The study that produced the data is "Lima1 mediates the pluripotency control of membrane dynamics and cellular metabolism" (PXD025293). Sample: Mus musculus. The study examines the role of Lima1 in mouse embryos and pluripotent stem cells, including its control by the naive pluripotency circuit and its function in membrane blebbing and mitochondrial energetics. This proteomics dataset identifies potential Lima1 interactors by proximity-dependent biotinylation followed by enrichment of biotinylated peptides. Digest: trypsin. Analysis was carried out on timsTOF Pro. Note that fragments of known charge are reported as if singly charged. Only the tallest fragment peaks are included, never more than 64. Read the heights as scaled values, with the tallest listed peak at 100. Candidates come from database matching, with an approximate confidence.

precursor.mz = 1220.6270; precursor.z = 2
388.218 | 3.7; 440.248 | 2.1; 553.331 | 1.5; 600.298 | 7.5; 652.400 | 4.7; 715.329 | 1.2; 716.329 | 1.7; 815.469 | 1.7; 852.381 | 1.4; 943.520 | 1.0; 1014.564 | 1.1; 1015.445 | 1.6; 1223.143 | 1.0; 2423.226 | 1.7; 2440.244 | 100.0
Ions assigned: 388.218 is y4, 600.298 is y6 +PD, 715.329 is y7 +D, 852.381 is y8 +H, 1015.445 is y9 +Y, 440.248 is b4, 553.331 is b5 +L, 652.400 is b6 +V, 815.469 is b7 +Y, 943.520 is b8 +Q, 1014.564 is b9 +A, 2440.244 is prec
Candidate sequences:
1. PTLQLVYQAVQALYHDPDPSGK: 0.99
Formula: C111H170N28O34
Mass error: -1.6 ppm
Bond coverage: 11 of 21
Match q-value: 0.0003
Taxon: Mus musculus
Neutral mass: 2439.239 Da
Residues whose order the peaks leave open: P1-Q4, V10-L13, P17-D18, P19-K22